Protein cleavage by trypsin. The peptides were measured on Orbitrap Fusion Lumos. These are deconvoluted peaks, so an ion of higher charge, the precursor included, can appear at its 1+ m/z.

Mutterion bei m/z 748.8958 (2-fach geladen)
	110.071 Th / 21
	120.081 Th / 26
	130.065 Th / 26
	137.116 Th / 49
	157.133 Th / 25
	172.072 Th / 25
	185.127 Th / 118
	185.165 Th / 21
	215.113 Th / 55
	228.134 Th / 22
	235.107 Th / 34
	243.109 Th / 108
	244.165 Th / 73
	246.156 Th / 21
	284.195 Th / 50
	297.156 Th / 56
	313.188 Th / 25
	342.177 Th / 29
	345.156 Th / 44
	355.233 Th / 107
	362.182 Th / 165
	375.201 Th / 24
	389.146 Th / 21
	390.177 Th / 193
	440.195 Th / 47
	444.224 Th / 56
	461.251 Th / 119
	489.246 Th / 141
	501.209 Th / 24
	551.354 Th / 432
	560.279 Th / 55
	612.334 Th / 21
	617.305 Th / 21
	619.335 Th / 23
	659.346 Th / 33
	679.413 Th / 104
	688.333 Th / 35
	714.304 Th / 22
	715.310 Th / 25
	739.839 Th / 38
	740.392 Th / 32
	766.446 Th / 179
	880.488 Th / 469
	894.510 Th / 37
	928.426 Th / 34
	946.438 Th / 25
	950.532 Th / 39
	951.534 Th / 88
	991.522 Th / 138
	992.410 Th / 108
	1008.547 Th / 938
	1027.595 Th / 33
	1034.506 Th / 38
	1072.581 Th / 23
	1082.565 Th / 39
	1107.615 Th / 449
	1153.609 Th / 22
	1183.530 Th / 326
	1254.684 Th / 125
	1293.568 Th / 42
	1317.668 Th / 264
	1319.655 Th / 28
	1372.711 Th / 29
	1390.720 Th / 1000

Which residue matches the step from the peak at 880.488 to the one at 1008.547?
The match is glutamine (Q): gap 128.059, residue mass 128.059.

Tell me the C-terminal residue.
That is arginine (R).

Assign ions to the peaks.
immonium F at 120.081, b3 at 172.072, y1 at 185.127, a4 at 215.113, internal-VQ at 228.134, b4 at 243.109, y2 at 284.195, internal-VQN at 342.177, y3 at 355.233, a5 at 362.182, internal-FVQ at 375.201, b5 at 390.177, a6 at 461.251, b6 at 489.246, y5 at 551.354, b7 at 617.305, y11-NH3^2+ at 619.335, y6 at 679.413, y7 at 766.446, y8 at 880.488, b10-H2O at 928.426, b10 at 946.438, y9-NH3 at 991.522, y9 at 1008.547, y10 at 1107.615, y11 at 1254.684

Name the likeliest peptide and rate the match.
GGGAFVQNSQPVAVR[Label:13C(6)15N(4)]
Chance of being right: 99%

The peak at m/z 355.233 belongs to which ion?
The peak at m/z 355.233 is the ion y3, which here means the last 3 residues (AVR), charge 1+.

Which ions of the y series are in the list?
y1, y2, y3, y5, y6, y7, y8, y9, y10 and y11.

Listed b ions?
b3, b4, b5, b6, b7 and b10.

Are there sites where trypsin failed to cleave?
None.